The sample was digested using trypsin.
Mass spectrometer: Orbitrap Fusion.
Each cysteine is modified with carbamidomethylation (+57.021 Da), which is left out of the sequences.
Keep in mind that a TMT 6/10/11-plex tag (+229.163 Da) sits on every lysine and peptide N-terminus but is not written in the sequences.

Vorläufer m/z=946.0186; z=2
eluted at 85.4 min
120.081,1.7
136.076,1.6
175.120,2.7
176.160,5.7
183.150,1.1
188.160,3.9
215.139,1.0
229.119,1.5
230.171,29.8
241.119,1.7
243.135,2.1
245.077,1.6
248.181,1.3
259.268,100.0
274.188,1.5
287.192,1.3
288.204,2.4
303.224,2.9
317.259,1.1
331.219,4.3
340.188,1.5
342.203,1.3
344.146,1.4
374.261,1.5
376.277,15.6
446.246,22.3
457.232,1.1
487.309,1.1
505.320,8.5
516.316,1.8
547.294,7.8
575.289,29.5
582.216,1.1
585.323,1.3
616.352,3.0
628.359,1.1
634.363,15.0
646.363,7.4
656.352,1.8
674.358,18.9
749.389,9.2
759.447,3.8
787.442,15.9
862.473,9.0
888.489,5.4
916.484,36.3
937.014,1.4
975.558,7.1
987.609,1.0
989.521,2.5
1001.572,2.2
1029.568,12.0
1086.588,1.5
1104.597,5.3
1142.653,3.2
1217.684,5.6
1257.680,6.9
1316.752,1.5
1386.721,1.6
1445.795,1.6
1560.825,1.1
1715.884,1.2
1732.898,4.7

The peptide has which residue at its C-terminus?
Lysine, written K.

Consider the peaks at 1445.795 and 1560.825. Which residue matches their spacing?
Delta = 115.030; match: aspartate (D) (residue mass 115.027).

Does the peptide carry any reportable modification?
Negative.

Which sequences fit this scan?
{"TDEVLEIIDEEK": 0.99}

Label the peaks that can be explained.
ion	m/z
b6	916.48
tag ion	230.17
b3	575.29
b2	446.25
b4	674.36
b5	787.44
y1	376.28
y3	634.36
b7	1029.57
y4	749.39
y5	862.47
y2	505.32
a3	547.29
a4	646.36
y6	975.56
b9	1257.68
y8	1217.68
a6	888.49
y7	1104.60
b1	331.22
a5	759.45
b8	1142.65
y3-H2O	616.35
a1	303.22
a7	1001.57
LE internal	243.14
b4-H2O	656.35
y10	1445.80
DE internal	245.08
b10	1386.72
EV internal	229.12
y9	1316.75
y7-H2O	1086.59
DEV internal	344.15
precursor-H2O++	937.01
EVL internal	342.20
y11	1560.83
y2-H2O	487.31
DEVL internal	457.23
LE-CO internal	215.14

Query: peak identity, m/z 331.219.
What appears at m/z 331.219 is b1, namely the first residue (T), charge 1+.

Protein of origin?
Putative acetyltransferase YjbC (yjbC, O31601), residues 172 to 183.

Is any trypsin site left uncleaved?
No missed sites.